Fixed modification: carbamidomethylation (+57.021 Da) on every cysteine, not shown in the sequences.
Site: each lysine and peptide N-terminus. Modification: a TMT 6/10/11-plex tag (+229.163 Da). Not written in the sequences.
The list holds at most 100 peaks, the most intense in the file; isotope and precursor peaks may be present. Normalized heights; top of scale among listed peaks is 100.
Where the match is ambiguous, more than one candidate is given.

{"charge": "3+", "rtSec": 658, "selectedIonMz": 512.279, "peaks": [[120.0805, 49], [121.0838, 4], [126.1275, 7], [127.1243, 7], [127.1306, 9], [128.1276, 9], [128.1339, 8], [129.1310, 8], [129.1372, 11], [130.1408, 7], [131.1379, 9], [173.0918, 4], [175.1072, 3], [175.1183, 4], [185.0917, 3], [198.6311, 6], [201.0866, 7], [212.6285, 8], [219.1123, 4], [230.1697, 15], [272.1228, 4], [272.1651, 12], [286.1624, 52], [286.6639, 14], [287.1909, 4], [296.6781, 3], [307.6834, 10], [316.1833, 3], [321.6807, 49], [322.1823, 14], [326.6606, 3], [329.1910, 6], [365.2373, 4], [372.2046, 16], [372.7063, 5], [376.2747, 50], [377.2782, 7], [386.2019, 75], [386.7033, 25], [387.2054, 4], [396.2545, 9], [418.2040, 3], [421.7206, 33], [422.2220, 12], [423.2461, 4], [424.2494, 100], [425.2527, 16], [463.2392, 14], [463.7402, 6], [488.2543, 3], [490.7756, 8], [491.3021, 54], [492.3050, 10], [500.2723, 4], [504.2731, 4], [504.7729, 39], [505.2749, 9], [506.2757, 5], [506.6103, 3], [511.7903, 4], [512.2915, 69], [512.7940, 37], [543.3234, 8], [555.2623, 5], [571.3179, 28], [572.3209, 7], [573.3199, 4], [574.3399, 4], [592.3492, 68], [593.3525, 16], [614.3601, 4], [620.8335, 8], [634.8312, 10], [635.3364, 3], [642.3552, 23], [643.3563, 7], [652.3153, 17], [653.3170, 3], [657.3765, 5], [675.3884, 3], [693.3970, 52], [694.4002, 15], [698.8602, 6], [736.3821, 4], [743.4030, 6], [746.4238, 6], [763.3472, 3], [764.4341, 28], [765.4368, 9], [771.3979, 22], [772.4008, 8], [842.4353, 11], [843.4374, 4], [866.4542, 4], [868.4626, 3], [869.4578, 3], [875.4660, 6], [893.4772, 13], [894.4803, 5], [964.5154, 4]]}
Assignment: GHFAEATTDK (prob. 99%)
Mods: only the fixed ones
Elemental formula: C62[13C]8H109N15[15N]2O21
Monoisotopic mass: 1533.8193 Da
Backbone bonds with an ion: 9 of 9
Taxon: Chaetomium thermophilum
Precursor neutral mass: 1533.815 Da
Residues whose order the peaks leave open: none
Annotated peaks: imm. F 120.0805, imm. F+i 121.0838, reporter 126.1275, reporter 127.1243, reporter 127.1306, reporter 128.1276, reporter 128.1339, reporter 129.1310, reporter 129.1372, reporter 130.1408, reporter 131.1379, internal AT 173.0918, internal AE 201.0866, b2^2 212.6285, internal FA 219.1123, tag ion 230.1697, internal AEA 272.1228, b3^2 286.1624, b3^2+i 286.6639, b1 287.1909, y3^2 296.6781, b4^2 321.6807, b4^2+i 322.1823, y1 376.2747, y1+i 377.2782, b5^2 386.2019, b5^2+i 386.7033, b5^2+2i 387.2054, a2 396.2545, b6^2 421.7206, b6^2+i 422.2220, b2 424.2494, b2+i 425.2527, b7-H2O^2 463.2392, b7-H2O^2+i 463.7402, y2 491.3021, y2+i 492.3050, a3 543.3234, b3 571.3179, b3+i 572.3209, b3+2i 573.3199, y3-H2O 574.3399, y3 592.3492, y3+i 593.3525, a4 614.3601, b4 642.3552, b4+i 643.3563, y4-H2O 675.3884, y4 693.3970, y4+i 694.4002, a5 743.4030, y5-H2O 746.4238, y5 764.4341, y5+i 765.4368, b5 771.3979, b5+i 772.4008, b6 842.4353, b6+i 843.4374, y6-H2O 875.4660, y6 893.4772, y6+i 894.4803, y7 964.5154

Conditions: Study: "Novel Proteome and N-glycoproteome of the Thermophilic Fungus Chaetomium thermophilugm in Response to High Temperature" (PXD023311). Species: Thermochaetoides thermophila. Recorded for this sample: strain: CGMCC 3.17990; material: mycelium; medium: CCM medium; time: 3 days growth; temperature: 30, 50 and 55 °C mixed in one TMT set; fraction: 11. Digestion: trypsin. Setup: Q Exactive Plus, HCD.